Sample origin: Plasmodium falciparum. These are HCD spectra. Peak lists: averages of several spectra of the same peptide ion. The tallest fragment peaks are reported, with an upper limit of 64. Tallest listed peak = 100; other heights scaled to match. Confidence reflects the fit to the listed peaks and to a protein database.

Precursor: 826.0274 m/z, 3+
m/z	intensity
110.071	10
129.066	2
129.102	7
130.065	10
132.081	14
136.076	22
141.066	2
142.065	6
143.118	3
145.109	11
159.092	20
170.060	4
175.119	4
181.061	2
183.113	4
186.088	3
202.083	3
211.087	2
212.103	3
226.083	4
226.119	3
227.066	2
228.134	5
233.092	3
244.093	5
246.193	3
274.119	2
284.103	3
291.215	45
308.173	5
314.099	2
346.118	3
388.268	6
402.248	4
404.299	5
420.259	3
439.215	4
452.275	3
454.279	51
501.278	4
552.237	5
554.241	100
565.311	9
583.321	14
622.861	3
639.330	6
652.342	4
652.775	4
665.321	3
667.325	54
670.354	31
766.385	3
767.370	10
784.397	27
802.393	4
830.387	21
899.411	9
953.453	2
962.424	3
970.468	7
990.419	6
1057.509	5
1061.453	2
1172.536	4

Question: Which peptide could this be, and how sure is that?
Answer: {"[+144.1021]-YMDIYC[+57.0215]ANEDSWNSEYK[+144.1021]": 0.99}

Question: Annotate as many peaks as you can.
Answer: 291.215 is y1, 454.279 is y2, 583.321 is y3, 670.354 is y4, 784.397 is y5, 970.468 is y6, 1057.509 is y7, 1172.536 is y8, 308.173 is b1, 439.215 is b2, 554.241 is b3, 667.325 is b4, 830.387 is b5, 990.419 is b6, 1061.453 is b7, 565.311 is y3-H2O, 652.342 is y4-H2O, 766.385 is y5-H2O, 767.370 is y5-NH3, 953.453 is y6-NH3, 639.330 is a4, 802.393 is a5, 962.424 is a6, 186.088 is int. AN, 202.083 is int. NS, 226.083 is int. NE-H2O, 244.093 is int. NE, 274.119 is int. SW, 346.118 is int. C[+57.0215]AN, 136.076 is imm(Y), 159.092 is imm(W), 145.109 is intact tag